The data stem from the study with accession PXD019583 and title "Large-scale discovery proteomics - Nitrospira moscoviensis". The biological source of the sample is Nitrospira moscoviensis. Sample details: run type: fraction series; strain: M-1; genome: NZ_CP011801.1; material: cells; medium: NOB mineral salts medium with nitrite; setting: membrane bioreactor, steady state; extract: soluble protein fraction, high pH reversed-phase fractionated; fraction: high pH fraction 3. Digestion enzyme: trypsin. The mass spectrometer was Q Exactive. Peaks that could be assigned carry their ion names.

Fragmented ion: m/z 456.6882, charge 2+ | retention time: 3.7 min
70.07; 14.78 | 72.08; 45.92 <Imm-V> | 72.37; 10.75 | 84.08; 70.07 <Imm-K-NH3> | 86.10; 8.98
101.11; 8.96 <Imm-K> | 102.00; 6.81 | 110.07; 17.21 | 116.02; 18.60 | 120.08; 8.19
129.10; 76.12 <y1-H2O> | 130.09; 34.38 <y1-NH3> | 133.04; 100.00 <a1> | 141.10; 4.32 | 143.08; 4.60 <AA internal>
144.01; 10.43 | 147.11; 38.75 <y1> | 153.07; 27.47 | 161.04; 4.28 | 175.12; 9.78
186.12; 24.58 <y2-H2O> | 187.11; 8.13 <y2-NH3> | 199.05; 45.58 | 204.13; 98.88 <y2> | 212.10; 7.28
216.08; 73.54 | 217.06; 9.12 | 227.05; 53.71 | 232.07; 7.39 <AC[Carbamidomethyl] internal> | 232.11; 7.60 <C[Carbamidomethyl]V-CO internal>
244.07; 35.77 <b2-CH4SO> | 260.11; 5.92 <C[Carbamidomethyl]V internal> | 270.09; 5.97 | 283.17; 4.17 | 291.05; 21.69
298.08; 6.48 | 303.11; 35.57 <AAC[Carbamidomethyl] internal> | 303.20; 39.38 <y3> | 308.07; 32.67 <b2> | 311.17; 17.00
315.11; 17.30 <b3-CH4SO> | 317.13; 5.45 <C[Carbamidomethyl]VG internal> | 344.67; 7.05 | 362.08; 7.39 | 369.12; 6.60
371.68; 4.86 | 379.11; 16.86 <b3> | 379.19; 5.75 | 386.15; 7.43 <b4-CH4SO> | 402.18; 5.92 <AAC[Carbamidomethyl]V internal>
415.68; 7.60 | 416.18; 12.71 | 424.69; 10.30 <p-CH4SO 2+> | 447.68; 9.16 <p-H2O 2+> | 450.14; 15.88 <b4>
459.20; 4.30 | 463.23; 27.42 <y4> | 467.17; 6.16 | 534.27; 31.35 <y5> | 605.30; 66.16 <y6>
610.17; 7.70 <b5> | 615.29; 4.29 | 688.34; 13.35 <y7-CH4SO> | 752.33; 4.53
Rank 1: C[Carbamidomethyl]M[Oxidation]AAC[Carbamidomethyl]VGK, secure
Formula: C34H61N11O12S3 | Calculated monoisotopic mass: 911.3663 Da | Error: -4.9 ppm | Cleavages seen: 6 of 7 | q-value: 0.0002 | Measured neutral mass: 911.362 Da